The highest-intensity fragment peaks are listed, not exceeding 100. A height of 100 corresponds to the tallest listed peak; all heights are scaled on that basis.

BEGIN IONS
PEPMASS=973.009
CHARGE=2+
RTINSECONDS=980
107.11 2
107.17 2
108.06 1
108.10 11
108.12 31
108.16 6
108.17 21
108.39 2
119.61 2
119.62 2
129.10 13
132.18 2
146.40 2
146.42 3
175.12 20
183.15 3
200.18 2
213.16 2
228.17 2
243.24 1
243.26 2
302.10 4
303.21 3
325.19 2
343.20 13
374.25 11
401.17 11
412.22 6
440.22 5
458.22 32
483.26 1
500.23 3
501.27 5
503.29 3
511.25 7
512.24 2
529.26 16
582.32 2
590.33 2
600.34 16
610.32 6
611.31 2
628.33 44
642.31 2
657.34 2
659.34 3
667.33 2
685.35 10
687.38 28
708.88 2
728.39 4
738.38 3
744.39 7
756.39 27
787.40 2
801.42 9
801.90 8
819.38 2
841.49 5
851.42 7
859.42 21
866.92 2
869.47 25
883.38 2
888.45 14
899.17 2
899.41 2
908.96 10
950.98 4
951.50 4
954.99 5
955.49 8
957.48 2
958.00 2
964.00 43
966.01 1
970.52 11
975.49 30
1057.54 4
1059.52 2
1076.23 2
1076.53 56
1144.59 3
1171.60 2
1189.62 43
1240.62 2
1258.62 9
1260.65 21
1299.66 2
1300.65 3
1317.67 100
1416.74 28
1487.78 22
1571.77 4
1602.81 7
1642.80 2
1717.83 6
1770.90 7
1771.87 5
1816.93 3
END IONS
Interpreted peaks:
175.12  y1 +R
303.21  y2 +K
374.25  y3 +A
503.29  y4 +E
590.33  y5 +S
687.38  y6 +P
801.42  y7 +N
888.45  y8 +S
975.49  y9 +S
1076.53  y10 +T
1189.62  y11 +L
1260.65  y12 +A
1317.67  y13 +G
659.34  y13++
1416.74  y14 +V
708.88  y14++
1487.78  y15 +A
744.39  y15++
1602.81  y16 +D
801.90  y16++
1717.83  y17 +D
859.42  y17++
908.96  y18++ +V
228.17  b2 +KV
343.20  b3 +D
458.22  b4 +D
529.26  b5 +A
628.33  b6 +V
685.35  b7 +G
756.39  b8 +A
869.47  b9 +L
970.52  b10 +T
1057.54  b11 +S
1144.59  b12 +S
1258.62  b13 +N
1571.77  b16 +PSE
1642.80  b17 +A
1770.90  b18 +K
957.48  y9-H2O
1059.52  y10-NH3
1171.60  y11-H2O
1299.66  y13-H2O
1300.65  y13-NH3
325.19  b3-H2O
440.22  b4-H2O
511.25  b5-H2O
610.32  b6-H2O
611.31  b6-NH3
667.33  b7-H2O
738.38  b8-H2O
1240.62  b13-H2O
200.18  a2
501.27  a5
600.34  a6
728.39  a8
964.00  precursor-H2O++
302.10  int DDA
401.17  int VDDA
Possible identities:
1. KVDDAVGALTSSNPSEAKR (prob. 90%)
Molecular formula: C80H137N25O31 | Calculated monoisotopic mass: 1943.9912 Da | Share of listed intensity explained: 81% | Protein match: Outer membrane autotransporter barrel domain protein (Amuc_1283, B2URM3) | Residues: 2668-2686 | Protein's organism: Akkermansia muciniphila | Neutral mass: 1944.003 Da | Order taken from the database: none

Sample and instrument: This one is from Akkermansia muciniphila ATCC BAA-835. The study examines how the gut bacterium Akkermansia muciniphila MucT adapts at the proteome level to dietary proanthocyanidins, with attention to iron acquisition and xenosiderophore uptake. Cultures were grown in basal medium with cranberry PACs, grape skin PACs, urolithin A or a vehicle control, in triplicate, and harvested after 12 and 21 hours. Conditions of this sample: strain: MucT (ATCC BAA-835); material: cells; medium: basal medium; treatment: vehicle control; time: 21 h. Proteolytic enzyme: trypsin. Fragmentation: HCD; instrument: Orbitrap Exploris 480.